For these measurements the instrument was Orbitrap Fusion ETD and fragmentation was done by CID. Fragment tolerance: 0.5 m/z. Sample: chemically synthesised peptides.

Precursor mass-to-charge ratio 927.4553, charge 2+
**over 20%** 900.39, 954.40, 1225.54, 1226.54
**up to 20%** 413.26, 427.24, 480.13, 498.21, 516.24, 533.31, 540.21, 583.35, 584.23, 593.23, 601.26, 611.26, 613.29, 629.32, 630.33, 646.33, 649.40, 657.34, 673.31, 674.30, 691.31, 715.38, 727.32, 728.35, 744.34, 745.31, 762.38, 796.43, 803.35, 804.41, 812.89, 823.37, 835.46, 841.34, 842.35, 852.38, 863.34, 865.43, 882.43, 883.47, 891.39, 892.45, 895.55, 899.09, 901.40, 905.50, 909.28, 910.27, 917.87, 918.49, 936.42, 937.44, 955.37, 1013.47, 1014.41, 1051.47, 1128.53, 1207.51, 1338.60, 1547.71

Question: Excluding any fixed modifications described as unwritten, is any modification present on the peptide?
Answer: Yes - carbamidomethylation on C17.

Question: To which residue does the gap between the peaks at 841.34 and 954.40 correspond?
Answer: The difference is 113.06, which corresponds to leucine or isoleucine (L/I), residue mass 113.08.

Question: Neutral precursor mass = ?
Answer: The m/z less the proton mass (1.00728), all multiplied by 2, is 1852.896 Da.

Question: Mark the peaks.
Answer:
  498.21 b5-H2O
  516.24 b5
  601.26 a6
  611.26 b6-H2O
  613.29 y12++
  629.32 b6
  630.33 b6 isotope
  649.40 y6
  727.32 y14++
  803.35 y8
  804.41 y8 isotope
  823.37 b8-H2O
  835.46 y16++
  841.34 b8
  842.35 b8 isotope
  882.43 y9-H2O
  900.39 y9
  901.40 y9 isotope
  918.49 p-H2O++
  936.42 b9-H2O
  937.44 b9-H2O isotope
  954.40 b9
  955.37 b9 isotope
  1013.47 y10
  1014.41 y10 isotope
  1051.47 b10
  1128.53 y11
  1207.51 y12-H2O
  1225.54 y12
  1226.54 y12 isotope
  1338.60 y13
  1547.71 b16

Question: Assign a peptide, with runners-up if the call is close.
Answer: LASEDIPDLPPGGGLDC[Carbamidomethyl]K [99%]

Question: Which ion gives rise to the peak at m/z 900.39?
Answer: The ion observed at m/z 900.39 is y9. It represents the last 9 residues (PPGGGLDCK), charge 1+.